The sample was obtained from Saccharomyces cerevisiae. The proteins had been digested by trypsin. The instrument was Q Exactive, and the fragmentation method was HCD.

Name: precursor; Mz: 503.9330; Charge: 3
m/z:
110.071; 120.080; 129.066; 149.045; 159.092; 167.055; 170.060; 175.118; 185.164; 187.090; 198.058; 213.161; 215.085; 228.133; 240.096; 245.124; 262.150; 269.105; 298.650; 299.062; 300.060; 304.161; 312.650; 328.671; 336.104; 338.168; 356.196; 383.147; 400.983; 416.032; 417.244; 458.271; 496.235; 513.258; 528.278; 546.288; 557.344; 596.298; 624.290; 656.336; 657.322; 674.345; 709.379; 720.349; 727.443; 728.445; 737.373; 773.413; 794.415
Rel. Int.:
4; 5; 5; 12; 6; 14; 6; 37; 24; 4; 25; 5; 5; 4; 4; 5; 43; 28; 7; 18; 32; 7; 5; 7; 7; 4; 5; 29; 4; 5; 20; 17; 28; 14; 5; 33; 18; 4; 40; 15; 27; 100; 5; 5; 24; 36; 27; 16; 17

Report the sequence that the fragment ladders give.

Charge 3+ and m/z 503.9330 put the neutral mass of the precursor at 1508.777 Da.

y ladder, read from the C-terminal end, beginning with water plus a proton (19.018):
y1 175.118: +156.100 = R
y2 304.161: +129.043 = E
y3 417.244: +113.083 = L/I
y4 546.288: +129.044 = E
y5 674.345: +128.057 = Q
y6 773.413: +99.068 = V
Last y ion to MH+: 736.37 = a stretch that the mass alone does not identify

In the b series, reading runs from the N-terminus and begins at a proton (1.007):
b2 269.105: +268.098 = perhaps H + M (order unknown)
b3 383.147: +114.042 = N
b4 496.235: +113.088 = L/I
b5 624.290: +128.055 = Q
b6 737.373: +113.083 = L/I

Reading, N- to C-terminus: [gap 268.098]NLQLVQELER (unresolved stretches are given as masses). Mass does not tell L from I, so L stands for either.

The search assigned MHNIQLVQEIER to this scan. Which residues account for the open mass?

268.098 Da is MH, whose residues add up to 268.099.
The whole peptide comes to 1508.777 Da, against 1508.777 measured.

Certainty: 99%
Assigned peaks: y5+ at 674.345 | b5+ at 624.290 | y1+ at 175.118 | y4+ at 546.288 | b3+ at 383.147 | b4+ at 496.235 | b2+ at 269.105 | y5-NH3+ at 657.322 | b6+ at 737.373 | int. LV-CO at 185.164 | y3+ at 417.244 | y6+ at 773.413 | y5-H2O+ at 656.336 | y2+ at 304.161 | y5-H2O++ at 328.671 | b5++ at 312.650 | b6-NH3+ at 720.349 | a6+ at 709.379 | y4-H2O+ at 528.278 | int. LV at 213.161 | a5+ at 596.298 | imm H at 110.071 | int. NI at 228.133